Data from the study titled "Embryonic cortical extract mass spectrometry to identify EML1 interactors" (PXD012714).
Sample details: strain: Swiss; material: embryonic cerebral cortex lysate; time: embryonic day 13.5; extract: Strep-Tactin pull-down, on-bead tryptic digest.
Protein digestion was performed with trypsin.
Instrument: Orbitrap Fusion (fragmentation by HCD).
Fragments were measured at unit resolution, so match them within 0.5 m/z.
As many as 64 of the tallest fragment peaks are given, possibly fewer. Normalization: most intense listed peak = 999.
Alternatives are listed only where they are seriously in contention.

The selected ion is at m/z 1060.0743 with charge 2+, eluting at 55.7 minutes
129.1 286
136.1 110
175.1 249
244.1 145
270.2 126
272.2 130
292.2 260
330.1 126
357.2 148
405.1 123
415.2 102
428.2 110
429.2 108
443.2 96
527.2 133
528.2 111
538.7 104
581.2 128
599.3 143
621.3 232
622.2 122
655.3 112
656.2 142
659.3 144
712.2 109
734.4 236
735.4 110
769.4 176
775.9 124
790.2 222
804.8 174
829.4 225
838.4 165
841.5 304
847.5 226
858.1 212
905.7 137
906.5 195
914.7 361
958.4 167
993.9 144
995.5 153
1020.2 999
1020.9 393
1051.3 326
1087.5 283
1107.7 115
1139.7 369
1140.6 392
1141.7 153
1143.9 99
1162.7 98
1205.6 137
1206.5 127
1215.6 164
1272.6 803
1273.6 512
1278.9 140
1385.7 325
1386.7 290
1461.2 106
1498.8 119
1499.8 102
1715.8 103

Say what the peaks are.
175.1	y1
270.2	y2-H2O
292.2	b2
405.1	b3
599.3	y11-H2O 2+
621.3	b5
622.2	b5 M+1
659.3	y6
734.4	b6
735.4	b6 M+1
829.4	y8 or b7-H2O
847.5	b7
858.1	y16 2+
914.7	y17 2+
958.4	y9
1051.3	precursor-H2O 2+
1087.5	y10
1215.6	y11
1272.6	y12
1273.6	y12 M+1
1385.7	y13
1386.7	y13 M+1
1498.8	y14
1499.8	y14 M+1

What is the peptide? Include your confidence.
YKITDIIGKEEGLGAENLR
Probability correct: 0.99

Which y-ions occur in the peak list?
y1, y6, y9, y10, y11, y12, y13, y14, y16 and y17.